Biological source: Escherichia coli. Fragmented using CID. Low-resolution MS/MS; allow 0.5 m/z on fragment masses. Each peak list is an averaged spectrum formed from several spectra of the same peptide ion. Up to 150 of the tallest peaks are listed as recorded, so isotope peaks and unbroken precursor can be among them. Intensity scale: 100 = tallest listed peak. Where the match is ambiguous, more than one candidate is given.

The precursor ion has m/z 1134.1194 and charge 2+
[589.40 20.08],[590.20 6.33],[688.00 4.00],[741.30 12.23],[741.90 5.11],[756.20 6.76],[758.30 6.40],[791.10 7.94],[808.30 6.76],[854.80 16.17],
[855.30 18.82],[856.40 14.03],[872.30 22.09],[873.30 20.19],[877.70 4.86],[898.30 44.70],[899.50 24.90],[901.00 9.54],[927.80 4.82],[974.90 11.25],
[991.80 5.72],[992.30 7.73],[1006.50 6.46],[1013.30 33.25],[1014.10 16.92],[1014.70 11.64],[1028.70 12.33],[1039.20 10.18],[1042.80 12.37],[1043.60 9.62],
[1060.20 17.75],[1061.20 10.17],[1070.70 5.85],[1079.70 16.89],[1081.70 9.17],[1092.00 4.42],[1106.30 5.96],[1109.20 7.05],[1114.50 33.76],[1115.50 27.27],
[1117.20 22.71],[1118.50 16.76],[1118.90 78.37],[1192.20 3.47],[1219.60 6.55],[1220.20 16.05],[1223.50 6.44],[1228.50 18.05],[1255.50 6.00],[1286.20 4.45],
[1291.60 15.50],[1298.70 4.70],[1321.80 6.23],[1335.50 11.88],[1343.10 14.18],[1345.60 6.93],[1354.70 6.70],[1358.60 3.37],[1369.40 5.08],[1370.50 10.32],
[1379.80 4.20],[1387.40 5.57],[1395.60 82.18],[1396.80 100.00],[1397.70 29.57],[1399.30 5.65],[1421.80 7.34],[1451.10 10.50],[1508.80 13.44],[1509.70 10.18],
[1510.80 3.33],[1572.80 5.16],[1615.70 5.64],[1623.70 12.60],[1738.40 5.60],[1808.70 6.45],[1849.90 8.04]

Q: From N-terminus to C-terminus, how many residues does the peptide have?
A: It contains 21 residues.

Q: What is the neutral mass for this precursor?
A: 2266.224 Da, from (m/z − 1.00728) × 2.

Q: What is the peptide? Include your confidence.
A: LVM[Oxidation]VANDLPALTDPLVSDVLR (confident)

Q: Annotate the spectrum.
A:
1395.60: y13
898.30: y8
1114.50: y10
1013.30: y9
1115.50: y10 isotope
872.30: b8
589.40: y5
855.30: b8-NH3
1508.80: y14
1623.70: y15
741.30: b7-H2O
1509.70: y14 isotope
1808.70: y17
1369.40: b13
1298.70: y12

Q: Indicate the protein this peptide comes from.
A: DNA polymerase III subunit psi (holD, P28632), residues 39 to 59.

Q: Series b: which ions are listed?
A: b8 and b13.

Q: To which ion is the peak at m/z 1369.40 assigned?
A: Identity of m/z 1369.40: b13 - the first 13 residues (LVMVANDLPALTD), charge 1+.

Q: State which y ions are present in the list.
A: y5, y8, y9, y10, y12, y13, y14, y15 and y17.